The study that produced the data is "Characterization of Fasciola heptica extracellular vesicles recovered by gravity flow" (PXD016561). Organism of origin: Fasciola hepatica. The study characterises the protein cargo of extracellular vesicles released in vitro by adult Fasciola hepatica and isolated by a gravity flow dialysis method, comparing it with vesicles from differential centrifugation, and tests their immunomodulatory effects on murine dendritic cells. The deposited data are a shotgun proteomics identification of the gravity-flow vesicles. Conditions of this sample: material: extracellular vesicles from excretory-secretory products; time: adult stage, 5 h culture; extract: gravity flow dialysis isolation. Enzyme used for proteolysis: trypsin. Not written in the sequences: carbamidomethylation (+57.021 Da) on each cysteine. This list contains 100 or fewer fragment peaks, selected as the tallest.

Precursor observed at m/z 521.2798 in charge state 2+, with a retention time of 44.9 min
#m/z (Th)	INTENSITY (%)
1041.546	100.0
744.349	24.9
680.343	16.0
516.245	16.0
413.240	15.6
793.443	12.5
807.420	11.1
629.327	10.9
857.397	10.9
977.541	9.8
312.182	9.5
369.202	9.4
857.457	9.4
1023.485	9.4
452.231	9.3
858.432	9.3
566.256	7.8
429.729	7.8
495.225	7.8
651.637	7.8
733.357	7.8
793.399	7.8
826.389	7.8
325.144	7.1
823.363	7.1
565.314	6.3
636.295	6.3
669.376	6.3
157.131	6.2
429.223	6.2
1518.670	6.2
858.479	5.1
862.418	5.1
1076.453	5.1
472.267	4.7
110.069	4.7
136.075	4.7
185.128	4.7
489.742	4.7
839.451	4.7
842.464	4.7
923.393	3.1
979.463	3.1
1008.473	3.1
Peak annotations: 312.182: y2 | 369.202: y3 | 516.245: y4 | 629.327: y5 | 744.349: y6 | 429.223: y7^2+ | 185.128: b2 | 413.240: b4 | 793.443: y7-CH4SO | 157.131: a2 | 110.069: imm(H)
Peptide call: AIIDIM[+15.9949]GHR, 0.99
Modified residues: oxidation on M6
Elemental formula: C44H76N14O13S
Calculated mass: 1040.5437 Da
Mass error: +1.3 ppm
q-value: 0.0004
Source protein: Annexin (D915_007003, A0A4E0RZC0)
Location: 628-636
Organism: Fasciola hepatica
Measured neutral mass: 1040.545 Da
Order not fixed by the main ion series: A1-I2, H8-R9